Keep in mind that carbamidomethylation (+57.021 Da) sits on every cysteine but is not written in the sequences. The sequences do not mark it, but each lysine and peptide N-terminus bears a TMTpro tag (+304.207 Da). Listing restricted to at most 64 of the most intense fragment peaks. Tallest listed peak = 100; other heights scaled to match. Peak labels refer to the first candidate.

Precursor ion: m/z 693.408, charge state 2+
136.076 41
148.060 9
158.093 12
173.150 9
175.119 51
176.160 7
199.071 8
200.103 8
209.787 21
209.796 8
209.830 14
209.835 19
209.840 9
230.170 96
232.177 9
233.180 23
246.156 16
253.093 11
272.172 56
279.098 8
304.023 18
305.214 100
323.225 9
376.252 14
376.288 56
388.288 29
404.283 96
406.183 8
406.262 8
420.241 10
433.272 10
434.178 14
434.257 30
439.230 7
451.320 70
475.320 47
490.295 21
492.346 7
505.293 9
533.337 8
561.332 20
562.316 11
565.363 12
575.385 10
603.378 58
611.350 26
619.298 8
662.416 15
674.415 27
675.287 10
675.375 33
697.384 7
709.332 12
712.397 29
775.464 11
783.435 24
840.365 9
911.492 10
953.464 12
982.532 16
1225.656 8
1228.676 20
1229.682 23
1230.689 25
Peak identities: tag ion (305.21) | a_1 (376.29) | b_1 (404.28) | y_1 (451.32) | b_2 (475.32) | a_3 (575.39) | b_3 (603.38) | y_2 (611.35) | b_4 (674.42) | y_3 (712.40) | b_5 (775.46) | y_4 (783.44) | y_5 (911.49) | y_6 (982.53)
Suggested sequence: VAQATCK (confident, 99%)
Modifications: only the fixed ones
Calculated mass: 1384.7994 Da
Precursor neutral mass: 1384.801 Da
Residues whose order the peaks leave open: none

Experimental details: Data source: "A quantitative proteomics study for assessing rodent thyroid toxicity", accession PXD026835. The sample derives from Rattus norvegicus. Conditions of this sample: strain: Wistar (RjHan:WI), male; material: liver; fraction: 2. Digestion protease: trypsin. Measured on Q Exactive HF (HCD).